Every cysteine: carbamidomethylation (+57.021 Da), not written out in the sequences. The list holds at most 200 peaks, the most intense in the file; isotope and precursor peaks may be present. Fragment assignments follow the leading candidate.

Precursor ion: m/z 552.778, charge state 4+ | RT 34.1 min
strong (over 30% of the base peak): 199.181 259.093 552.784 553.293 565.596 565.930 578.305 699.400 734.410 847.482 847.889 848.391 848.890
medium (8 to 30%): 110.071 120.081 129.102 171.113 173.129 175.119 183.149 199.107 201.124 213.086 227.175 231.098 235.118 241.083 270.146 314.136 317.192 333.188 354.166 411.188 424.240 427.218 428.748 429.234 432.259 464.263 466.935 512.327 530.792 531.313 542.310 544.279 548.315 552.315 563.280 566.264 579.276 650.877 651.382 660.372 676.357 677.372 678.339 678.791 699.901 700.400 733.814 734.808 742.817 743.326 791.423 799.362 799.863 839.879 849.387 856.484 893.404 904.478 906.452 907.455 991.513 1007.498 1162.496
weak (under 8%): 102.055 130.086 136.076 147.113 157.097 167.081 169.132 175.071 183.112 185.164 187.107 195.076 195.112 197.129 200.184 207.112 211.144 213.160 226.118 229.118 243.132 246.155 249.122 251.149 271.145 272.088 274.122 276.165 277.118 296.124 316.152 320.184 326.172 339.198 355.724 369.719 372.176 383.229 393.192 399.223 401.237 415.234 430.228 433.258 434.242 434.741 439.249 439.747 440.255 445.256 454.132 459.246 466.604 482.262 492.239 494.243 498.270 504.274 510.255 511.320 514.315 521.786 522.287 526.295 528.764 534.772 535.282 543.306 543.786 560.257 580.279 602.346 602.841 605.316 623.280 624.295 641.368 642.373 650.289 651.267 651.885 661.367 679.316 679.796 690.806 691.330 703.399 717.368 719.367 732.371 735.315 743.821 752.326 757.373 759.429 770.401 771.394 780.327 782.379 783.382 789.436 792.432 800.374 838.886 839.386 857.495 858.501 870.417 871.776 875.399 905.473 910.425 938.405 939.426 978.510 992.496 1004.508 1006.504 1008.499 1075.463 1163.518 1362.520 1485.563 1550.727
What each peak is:
* 102.055 = Imm-E
* 110.071 = Imm-H
* 175.119 = y1
* 199.181 = a2
* 200.184 = a2 iso1
* 227.175 = b2
* 383.229 = b4-H2O
* 393.192 = y3
* 401.237 = b4
* 494.243 = y4
* 565.596 = y14³⁺
* 565.930 = y14³⁺ iso1
* 566.264 = y14³⁺ iso2
* 623.280 = y5
* 678.791 = y11²⁺
* 733.814 = y12-H2O²⁺
* 742.817 = y12²⁺
* 752.326 = y6
* 799.362 = y13²⁺
* 799.863 = y13²⁺ iso1
* 838.886 = y14-H2O²⁺
* 839.386 = y14-H2O²⁺ iso1
* 847.889 = y14²⁺
* 848.391 = y14²⁺ iso1
* 848.890 = y14²⁺ iso2
* 849.387 = y14²⁺ iso3
* 938.405 = y7
* 939.426 = y16-NH3²⁺
* 1075.463 = y8
* 1162.496 = y9
Assignment: LLSSIPIQGHSHWEETSMR, probability 99%
Modifications: none
Monoisotopic mass: 2207.0793 Da
Intensity explained: 26%
Bonds covered: 14 of 18
Precursor neutral mass: 2207.083 Da

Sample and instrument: Experimental condition: run type: standard. Fragmentation method: HCD. The sample consists of synthetic peptides.